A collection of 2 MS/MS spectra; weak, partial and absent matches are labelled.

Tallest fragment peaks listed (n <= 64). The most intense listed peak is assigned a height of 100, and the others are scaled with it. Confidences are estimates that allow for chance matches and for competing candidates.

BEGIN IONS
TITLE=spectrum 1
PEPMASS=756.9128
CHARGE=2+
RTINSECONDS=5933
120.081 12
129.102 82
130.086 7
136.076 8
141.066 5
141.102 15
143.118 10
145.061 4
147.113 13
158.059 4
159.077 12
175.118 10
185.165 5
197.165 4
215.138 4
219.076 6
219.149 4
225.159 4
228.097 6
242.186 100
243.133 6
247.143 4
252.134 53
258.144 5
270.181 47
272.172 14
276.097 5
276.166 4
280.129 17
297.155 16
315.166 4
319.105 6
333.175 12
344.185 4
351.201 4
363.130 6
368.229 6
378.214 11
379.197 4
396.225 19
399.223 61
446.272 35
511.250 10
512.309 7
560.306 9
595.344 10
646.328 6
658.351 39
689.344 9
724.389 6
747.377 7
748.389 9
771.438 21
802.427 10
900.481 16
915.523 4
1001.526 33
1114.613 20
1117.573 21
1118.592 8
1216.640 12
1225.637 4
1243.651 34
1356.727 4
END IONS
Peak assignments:
y1 175.118
y2 276.166
y4 446.272
y6 658.351
y7 771.438
y8 900.481
y9 1001.526
y10 1114.613
y11 1243.651
y12 1356.727
b2 270.181
b3 399.223
b4 512.309
y11-H2O 1225.637
b5-H2O 595.344
b6-H2O 724.389
a1 129.102
a2 242.186
int(IT) 215.138
int(LE) 243.133
Proposed peptide: (+57.02)-VLEITELPDGITR
Certainty: moderate, 80%
Lower-ranked matches: something unlisted - very low, 20%
Observed mass: 1511.811 Da

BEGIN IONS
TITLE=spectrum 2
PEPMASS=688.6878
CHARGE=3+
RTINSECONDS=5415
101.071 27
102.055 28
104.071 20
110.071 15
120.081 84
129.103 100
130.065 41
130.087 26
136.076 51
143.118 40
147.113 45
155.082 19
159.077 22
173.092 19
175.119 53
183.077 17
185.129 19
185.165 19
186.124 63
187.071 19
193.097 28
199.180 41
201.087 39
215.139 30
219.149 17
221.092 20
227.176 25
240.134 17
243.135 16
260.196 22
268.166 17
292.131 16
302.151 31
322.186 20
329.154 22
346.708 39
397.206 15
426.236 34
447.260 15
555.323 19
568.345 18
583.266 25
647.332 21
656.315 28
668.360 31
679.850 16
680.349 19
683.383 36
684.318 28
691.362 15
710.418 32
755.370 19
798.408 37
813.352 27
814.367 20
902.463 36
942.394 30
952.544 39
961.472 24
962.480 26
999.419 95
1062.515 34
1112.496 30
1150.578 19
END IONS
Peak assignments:
y1 175.119
y2 322.186
y4 583.266
y4 2+ 292.131
y5 684.318
y6 813.352
y7 942.394
y8 999.419
y9 1112.496
b1 186.124
b7 710.418
b9 952.544
b2-NH3 268.166
b7-H2O 2+ 346.708
int(PGVTA) 426.236
Imm-E 102.055
Imm-F 120.081
Proposed peptide: (+57.02)-KVPGVTAIELGEETC(+57.02)TFR
Certainty: moderate, 65%
Lower-ranked matches: K(+57.02)VPGVTAIELGEETC(+57.02)TFR - very low, 10%; something unlisted - very low, 25%
The fragments leave the site open.
Observed mass: 2063.042 Da

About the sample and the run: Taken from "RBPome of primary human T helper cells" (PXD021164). The sample comes from Homo sapiens. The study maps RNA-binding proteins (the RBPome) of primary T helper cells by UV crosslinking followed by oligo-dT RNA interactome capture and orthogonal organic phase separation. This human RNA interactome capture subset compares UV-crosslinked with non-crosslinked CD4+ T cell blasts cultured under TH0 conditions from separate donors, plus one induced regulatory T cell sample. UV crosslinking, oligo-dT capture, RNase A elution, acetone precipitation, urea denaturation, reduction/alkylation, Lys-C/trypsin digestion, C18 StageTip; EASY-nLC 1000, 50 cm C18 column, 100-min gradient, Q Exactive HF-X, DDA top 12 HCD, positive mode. Digestion: trypsin. Frag. method: HCD.